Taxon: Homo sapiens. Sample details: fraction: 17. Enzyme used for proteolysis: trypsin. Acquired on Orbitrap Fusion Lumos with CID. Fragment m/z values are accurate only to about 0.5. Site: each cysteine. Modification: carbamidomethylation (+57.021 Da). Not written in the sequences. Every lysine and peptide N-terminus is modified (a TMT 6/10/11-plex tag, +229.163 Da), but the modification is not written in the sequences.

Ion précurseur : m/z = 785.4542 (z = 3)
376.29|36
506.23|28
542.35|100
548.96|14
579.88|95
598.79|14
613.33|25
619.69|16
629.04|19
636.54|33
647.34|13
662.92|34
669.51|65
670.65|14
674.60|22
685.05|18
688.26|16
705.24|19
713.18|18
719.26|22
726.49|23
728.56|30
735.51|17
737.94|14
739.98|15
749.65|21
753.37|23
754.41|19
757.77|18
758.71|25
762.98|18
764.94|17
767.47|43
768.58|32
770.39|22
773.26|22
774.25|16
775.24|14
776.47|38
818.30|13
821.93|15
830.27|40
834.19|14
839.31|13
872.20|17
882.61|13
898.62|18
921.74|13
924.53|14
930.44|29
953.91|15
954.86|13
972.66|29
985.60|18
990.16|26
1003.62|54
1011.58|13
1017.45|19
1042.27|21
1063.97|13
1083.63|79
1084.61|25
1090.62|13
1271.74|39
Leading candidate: LANNQLQFLPPEVGDLK (0.90)
Modified residues: only the fixed ones; Cleavages seen: 6 of 16; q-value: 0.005; Source protein: Leucine-rich repeat-containing protein 28 (LRRC28, Q86X40); Residues: 118-134
Peak annotations:
- 376.29: y1
- 542.35: y8^2+
- 579.88: b8^2+
- 598.79: y9^2+
- 636.54: b9^2+
- 685.05: b10^2+
- 753.37: b5-NH3
- 770.39: b5
- 990.16: b16^2+
- 1011.58: b7
- 1083.63: y8
- 1084.61: y8 iso1
- 1271.74: b9